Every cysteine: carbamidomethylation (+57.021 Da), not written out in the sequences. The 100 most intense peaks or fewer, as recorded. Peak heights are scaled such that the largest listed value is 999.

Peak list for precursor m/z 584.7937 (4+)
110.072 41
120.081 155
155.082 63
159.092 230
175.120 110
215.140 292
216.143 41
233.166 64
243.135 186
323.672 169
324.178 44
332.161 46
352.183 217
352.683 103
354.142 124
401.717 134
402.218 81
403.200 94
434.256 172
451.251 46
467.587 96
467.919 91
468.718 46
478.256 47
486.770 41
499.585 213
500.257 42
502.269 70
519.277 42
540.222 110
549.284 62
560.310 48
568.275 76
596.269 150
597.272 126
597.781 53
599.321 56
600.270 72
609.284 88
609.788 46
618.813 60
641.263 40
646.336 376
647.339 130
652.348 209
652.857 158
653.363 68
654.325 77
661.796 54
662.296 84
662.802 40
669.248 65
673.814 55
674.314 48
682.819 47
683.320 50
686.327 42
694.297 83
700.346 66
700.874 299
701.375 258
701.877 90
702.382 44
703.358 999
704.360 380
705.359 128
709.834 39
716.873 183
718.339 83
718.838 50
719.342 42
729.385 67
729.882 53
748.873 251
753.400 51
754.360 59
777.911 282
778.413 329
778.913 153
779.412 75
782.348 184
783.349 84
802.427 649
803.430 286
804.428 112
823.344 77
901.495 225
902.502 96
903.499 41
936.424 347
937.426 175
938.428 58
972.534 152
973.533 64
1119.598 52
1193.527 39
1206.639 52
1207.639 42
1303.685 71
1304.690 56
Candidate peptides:
#1 IETDHWPGPPSFAVVGPDMKR 0.99
Modified residues: none
Species: Homo sapiens
Residues the ladder does not order: I1-E2, T3-H5, M19-K20
Ion assignments: 175.120 = y1 | 434.256 = y3 | 549.284 = y4 | 646.336 = y5 | 323.672 = y5(2+) | 703.358 = y6 | 352.183 = y6(2+) | 802.427 = y7 | 401.717 = y7(2+) | 901.495 = y8 | 451.251 = y8(2+) | 972.534 = y9 | 486.770 = y9(2+) | 1119.598 = y10 | 560.310 = y10(2+) | 1206.639 = y11 | 1303.685 = y12 | 652.348 = y12(2+) | 700.874 = y13(2+) | 467.587 = y13(3+) | 729.385 = y14(2+) | 777.911 = y15(2+) | 243.135 = b2 | 596.269 = b5 | 782.348 = b6 | 936.424 = b8 | 468.718 = b8(2+) | 609.284 = b11(2+) | 682.819 = b12(2+) | 718.339 = b13(2+) | 686.327 = y6-NH3 | 478.256 = y9-NH3(2+) | 673.814 = b12-H2O(2+) | 215.140 = a2 | 568.275 = a5 | 155.082 = internal-PG | 332.161 = internal-PSF | 354.142 = internal-TDH | 403.200 = internal-PSFA | 502.269 = internal-PSFAV | 540.222 = internal-TDHW | 599.321 = internal-PPSFAV | 110.072 = Imm-H | 120.081 = Imm-F | 159.092 = Imm-W | 216.143 = a2 isotope | 352.683 = y6(2+) isotope | 402.218 = y7(2+) isotope | 467.919 = y13(3+) isotope | 609.788 = b11(2+) isotope | 647.339 = y5 isotope | 674.314 = b12-H2O(2+) isotope | 683.320 = b12(2+) isotope | 701.375 = y13(2+) isotope | 701.877 = y13(2+) 2nd isotope | 702.382 = y13(2+) 3rd isotope | 704.360 = y6 isotope | 705.359 = y6 2nd isotope | 718.838 = b13(2+) isotope | 719.342 = b13(2+) 2nd isotope | 729.882 = y14(2+) isotope | 778.413 = y15(2+) isotope | 778.913 = y15(2+) 2nd isotope | 779.412 = y15(2+) 3rd isotope | 783.349 = b6 isotope | 803.430 = y7 isotope | 804.428 = y7 2nd isotope | 902.502 = y8 isotope | 903.499 = y8 2nd isotope | 937.426 = b8 isotope | 938.428 = b8 2nd isotope | 973.533 = y9 isotope | 1207.639 = y11 isotope | 1304.690 = y12 isotope

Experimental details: The sample analysed here came from Homo sapiens. Digestion protease: trypsin. MS/MS fragmentation: HCD.